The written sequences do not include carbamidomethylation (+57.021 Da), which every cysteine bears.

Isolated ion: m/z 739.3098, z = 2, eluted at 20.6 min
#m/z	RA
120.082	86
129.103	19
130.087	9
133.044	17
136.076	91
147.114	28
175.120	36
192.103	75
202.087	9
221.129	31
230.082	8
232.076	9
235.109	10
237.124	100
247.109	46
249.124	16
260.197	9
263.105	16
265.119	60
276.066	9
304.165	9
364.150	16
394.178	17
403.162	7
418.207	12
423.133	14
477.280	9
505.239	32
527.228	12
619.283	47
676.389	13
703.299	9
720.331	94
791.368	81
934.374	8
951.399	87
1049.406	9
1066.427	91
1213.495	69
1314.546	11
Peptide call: YTFDCATNSNER, 0.99
Modifications: only the fixed ones
Elemental formula: C60H88N18O24S
Precursor mass error: +7.5 ppm
Matched intensity: 85%
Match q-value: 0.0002
Measured neutral mass: 1476.605 Da
Residues whose order the peaks leave open: none
Peak labels:
ion	m/z
imm. F	120.082
imm. C(cam)	133.044
imm. Y	136.076
y1	175.120
int TF-CO	221.129
int CA	232.076
int FD-CO	235.109
a2	237.124
b2-H2O	247.109
int TF	249.124
int FD	263.105
b2	265.119
int DC	276.066
y2	304.165
int TFD	364.150
b3-H2O	394.178
y3	418.207
int FDC	423.133
y4	505.239
y5	619.283
y6-NH3	703.299
y6	720.331
y7	791.368
y8-NH3	934.374
y8	951.399
y9-NH3	1049.406
y9	1066.427
y10	1213.495
y11	1314.546

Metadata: The proteins underwent trypsin digestion. Data were collected with HCD fragmentation on Q Exactive HF-X.